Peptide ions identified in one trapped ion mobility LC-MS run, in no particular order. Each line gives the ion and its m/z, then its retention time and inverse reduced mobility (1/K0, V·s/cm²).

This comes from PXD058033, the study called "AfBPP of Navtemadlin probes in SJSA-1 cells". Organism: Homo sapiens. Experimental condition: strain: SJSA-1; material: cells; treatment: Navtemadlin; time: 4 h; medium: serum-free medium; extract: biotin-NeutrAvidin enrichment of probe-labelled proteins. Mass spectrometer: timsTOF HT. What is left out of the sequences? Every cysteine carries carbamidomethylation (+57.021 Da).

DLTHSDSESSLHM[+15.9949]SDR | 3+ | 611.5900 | 4.3 min | 0.929
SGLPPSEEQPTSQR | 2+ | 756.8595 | 4.7 min | 1.015
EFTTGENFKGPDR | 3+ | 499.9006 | 7.2 min | 0.861
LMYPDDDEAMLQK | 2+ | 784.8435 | 11.4 min | 1.109
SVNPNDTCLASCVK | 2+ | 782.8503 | 7.7 min | 1.052
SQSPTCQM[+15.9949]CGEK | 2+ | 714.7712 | 2.2 min | 0.961
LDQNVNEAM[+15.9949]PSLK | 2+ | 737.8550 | 6.9 min | 1.016
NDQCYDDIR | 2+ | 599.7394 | 5.4 min | 0.931
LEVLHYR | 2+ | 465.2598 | 7.9 min | 0.881
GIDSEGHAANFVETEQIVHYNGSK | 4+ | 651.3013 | 11.2 min | 0.965
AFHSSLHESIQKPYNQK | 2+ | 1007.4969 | 5.8 min | 1.269
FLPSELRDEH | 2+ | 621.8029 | 8.0 min | 0.996
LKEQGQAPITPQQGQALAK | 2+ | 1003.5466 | 7.2 min | 1.210
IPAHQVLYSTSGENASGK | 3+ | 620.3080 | 6.7 min | 0.890
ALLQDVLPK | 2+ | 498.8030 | 14.7 min | 0.900
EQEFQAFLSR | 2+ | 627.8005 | 13.2 min | 0.944
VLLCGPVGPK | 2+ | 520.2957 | 9.4 min | 0.900
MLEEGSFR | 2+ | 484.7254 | 7.8 min | 0.870
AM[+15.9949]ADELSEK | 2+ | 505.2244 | 3.7 min | 0.890
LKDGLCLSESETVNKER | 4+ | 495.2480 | 7.6 min | 0.867
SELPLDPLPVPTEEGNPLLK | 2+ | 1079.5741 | 19.5 min | 1.244
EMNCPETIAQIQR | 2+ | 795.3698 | 9.2 min | 1.068
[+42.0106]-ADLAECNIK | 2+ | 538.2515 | 9.4 min | 0.913
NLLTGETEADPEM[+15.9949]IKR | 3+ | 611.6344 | 9.2 min | 0.920
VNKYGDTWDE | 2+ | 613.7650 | 7.0 min | 0.921
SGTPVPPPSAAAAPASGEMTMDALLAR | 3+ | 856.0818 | 16.9 min | 1.143
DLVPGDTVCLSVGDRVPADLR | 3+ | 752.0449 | 15.4 min | 0.917
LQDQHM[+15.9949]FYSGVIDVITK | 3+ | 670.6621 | 15.8 min | 0.884
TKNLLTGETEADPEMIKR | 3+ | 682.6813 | 9.3 min | 0.994
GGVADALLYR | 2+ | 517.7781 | 11.9 min | 0.888
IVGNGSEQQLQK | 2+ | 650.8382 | 4.5 min | 0.956
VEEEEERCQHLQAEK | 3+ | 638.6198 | 3.6 min | 0.858
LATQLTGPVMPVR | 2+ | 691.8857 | 12.0 min | 1.018
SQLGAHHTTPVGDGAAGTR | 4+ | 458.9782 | 4.2 min | 0.853
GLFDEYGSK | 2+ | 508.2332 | 9.6 min | 0.863
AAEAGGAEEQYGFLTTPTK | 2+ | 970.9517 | 11.6 min | 1.175
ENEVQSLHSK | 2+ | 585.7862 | 3.5 min | 0.935
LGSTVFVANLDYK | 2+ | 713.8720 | 14.5 min | 0.982
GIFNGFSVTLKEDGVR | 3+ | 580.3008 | 16.2 min | 0.905
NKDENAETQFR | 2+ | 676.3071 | 3.9 min | 0.943
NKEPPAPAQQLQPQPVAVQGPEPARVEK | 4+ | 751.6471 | 8.5 min | 1.019